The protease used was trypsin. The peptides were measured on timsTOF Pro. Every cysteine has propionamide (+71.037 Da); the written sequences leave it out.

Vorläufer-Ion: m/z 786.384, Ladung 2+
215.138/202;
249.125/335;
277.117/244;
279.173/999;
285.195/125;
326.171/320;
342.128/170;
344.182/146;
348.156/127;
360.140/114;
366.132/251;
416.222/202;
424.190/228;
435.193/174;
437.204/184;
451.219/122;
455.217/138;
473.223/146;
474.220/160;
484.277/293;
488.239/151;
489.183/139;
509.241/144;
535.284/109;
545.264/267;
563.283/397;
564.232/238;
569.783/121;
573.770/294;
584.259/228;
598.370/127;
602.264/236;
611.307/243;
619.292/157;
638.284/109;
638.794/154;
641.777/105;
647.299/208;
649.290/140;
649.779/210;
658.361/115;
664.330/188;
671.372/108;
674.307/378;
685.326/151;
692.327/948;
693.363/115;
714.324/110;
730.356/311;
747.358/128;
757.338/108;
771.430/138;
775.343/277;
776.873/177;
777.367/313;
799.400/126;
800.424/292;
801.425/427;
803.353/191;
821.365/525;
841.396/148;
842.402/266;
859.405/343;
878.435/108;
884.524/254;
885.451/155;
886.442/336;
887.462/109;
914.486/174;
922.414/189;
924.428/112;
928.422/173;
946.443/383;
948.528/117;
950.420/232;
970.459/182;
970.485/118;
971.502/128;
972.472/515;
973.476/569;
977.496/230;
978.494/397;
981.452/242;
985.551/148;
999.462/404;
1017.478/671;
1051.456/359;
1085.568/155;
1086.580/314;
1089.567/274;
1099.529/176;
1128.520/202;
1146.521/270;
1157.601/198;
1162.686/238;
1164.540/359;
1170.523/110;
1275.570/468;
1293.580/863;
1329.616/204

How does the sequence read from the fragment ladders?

Since the precursor at m/z 786.384 has charge 2+, its neutral mass is 1570.753 Da.

y series | from C-terminus | start H2O + H+ (19.018):
y2 279.173: +260.155 = a gap that may be F + L/I (this step gives no order)
y? 842.402: +563.229 = an unassigned stretch
y? 970.485: +128.083 = K
y? 1099.529: +129.044 = E
y? 1329.616: +230.087 = a gap that may be E + T (this step gives no order)
Delta mass, final y ion to intact peptide (MH+): 242.14 = a gap that may be E + L/I, or K + N (this step gives no order)

b series read N-terminus first; origin at a proton (1.007):
b? 344.182: +343.175 = an unassigned stretch
b? 473.223: +129.041 = E
b? 602.264: +129.041 = E
b? 730.356: +128.092 = K
b? 859.405: +129.049 = E
b? 946.443: +87.038 = S
b? 1017.478: +71.035 = A
b? 1164.540: +147.062 = F
b? 1293.580: +129.040 = E
Between the last b ion and the whole peptide (MH+ - H2O): 260.17 = a gap that may be F + L/I (this step gives no order)

Across the two ladders, b 344.182 to the complement of y 1329.616: 101.03 = T

What the steps support is <242.14>TEEKESAFE<260.155>; they leave the rest open.

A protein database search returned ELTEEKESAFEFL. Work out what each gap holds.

242.14 Da is EL, whose residues add up to 242.127.
260.155 Da is FL, whose residues add up to 260.152.
Calculated mass 1570.740 Da; observed 1570.753 Da.

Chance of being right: 99%
Ions assigned: 279.173 is y2, 1293.580 is b11, 1017.478 is b9, 1275.570 is b11-H2O, 999.462 is b9-H2O, 946.443 is b8, 1164.540 is b10, 859.405 is b7, 326.171 is b3-H2O, 777.367 is prec-H2O^2+, 730.356 is b6, 573.770 is b10-H2O^2+, 1146.521 is b10-H2O, 842.402 is y7, 602.264 is b5, 584.259 is b5-H2O, 647.299 is b11^2+, 1329.616 is y11, 215.138 is a2, 1099.529 is y9, 928.422 is b8-H2O, 342.128 is internal TEE-H2O, 474.220 is internal EKES, 638.794 is b11-NH3^2+, 488.239 is internal TEEK, 841.396 is b7-H2O, 344.182 is b3, 473.223 is b4, 509.241 is b9^2+, 455.217 is b4-H2O, 348.156 is internal AFE, 970.485 is y8, 360.140 is internal TEE, 638.284 is b11-H2O^2+